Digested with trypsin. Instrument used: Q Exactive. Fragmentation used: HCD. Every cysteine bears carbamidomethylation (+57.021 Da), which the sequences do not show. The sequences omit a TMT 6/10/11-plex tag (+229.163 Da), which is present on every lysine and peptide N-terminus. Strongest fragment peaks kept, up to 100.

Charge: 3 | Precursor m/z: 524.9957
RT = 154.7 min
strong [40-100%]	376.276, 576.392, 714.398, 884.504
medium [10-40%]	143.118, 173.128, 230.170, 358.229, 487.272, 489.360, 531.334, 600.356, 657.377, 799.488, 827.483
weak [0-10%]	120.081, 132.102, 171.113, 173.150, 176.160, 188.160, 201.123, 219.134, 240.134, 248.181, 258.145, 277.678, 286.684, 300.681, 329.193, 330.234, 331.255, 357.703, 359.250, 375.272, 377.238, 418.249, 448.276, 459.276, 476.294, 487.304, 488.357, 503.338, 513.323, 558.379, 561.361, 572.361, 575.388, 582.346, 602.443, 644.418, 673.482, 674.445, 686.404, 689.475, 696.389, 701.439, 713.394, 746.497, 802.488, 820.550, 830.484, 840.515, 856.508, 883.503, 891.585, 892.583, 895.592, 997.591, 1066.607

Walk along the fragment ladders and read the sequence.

Since the precursor at m/z 524.9957 has charge 3+, its neutral mass is 1571.965 Da.

y series, read from the C-terminus, starting from water plus a proton (19.018):
y1 376.276: +357.258 = K(+229.16)
y2 489.360: +113.084 = L/I
y3 576.392: +87.032 = S
y4 689.475: +113.083 = L/I
y5 746.497: +57.022 = G
The whole peptide (MH+) lies 826.48 above the last y ion, matching a gap of unknown composition

b ions, from the N-terminus, starting at a proton (1.007):
b1 358.229: +357.222 = Q with the terminal +229.16
b2 487.272: +129.043 = E
b3 600.356: +113.084 = L/I
b4 657.377: +57.021 = G
b5 714.398: +57.021 = G
b6 827.483: +113.085 = L/I
b7 884.504: +57.021 = G
b8 997.591: +113.087 = L/I
Taking water and the last b ion from MH+ leaves 557.37 = a gap of unknown composition

Spectrum assigned to QELGGLGISIK (calc. 1571.965 Da). The steps do not tell L from I, so the letters chosen there are not shown by the ladders.

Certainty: 0.99
Peak identities:
143.12 → LG-CO internal
171.11 → LG internal
173.13 → IS-CO internal
201.12 → IS internal
230.17 → whole tag
240.13 → GIS-H2O internal
258.15 → GIS internal
330.23 → a1
358.23 → b1
359.25 → y1-NH3
376.28 → y1
459.28 → a2
487.27 → b2
489.36 → y2
558.38 → y3-H2O
572.36 → a3
576.39 → y3
582.35 → b3-H2O
600.36 → b3
657.38 → b4
686.40 → a5
689.48 → y4
696.39 → b5-H2O
714.40 → b5
746.50 → y5
799.49 → a6
827.48 → b6
856.51 → a7
884.50 → b7
997.59 → b8
1066.61 → b9-H2O